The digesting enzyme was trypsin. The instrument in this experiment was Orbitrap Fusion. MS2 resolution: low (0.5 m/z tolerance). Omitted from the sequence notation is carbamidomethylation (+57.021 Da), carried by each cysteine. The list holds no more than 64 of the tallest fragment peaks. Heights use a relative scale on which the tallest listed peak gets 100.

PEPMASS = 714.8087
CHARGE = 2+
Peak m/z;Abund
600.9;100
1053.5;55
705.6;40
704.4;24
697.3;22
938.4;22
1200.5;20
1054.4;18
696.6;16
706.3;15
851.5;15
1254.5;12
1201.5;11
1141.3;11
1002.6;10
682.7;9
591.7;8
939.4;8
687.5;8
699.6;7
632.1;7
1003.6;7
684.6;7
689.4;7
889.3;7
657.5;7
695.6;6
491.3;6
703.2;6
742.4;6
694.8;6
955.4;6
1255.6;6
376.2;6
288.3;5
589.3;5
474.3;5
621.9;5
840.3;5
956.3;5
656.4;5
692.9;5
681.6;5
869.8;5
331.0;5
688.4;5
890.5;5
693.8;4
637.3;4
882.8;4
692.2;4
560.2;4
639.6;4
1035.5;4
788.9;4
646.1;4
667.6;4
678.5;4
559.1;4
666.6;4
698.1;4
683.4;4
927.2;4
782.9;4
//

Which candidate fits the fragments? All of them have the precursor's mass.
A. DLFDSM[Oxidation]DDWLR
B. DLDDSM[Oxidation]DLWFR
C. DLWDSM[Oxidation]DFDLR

Best fit: A

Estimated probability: 0.99
Assignments: 288.3 is y2, 376.2 is b3, 474.3 is y3, 491.3 is b4, 560.2 is b5-H2O, 589.3 is y4, 600.9 is y9^2, 697.3 is a6, 704.4 is y5, 705.6 is precursor-H2O^2, 840.3 is b7, 851.5 is y6, 938.4 is y7, 939.4 is y7 M+1, 955.4 is b8, 1035.5 is y8-H2O, 1053.5 is y8, 1054.4 is y8 M+1, 1141.3 is b9, 1200.5 is y9, 1201.5 is y9 M+1, 1254.5 is b10, 1255.6 is b10 M+1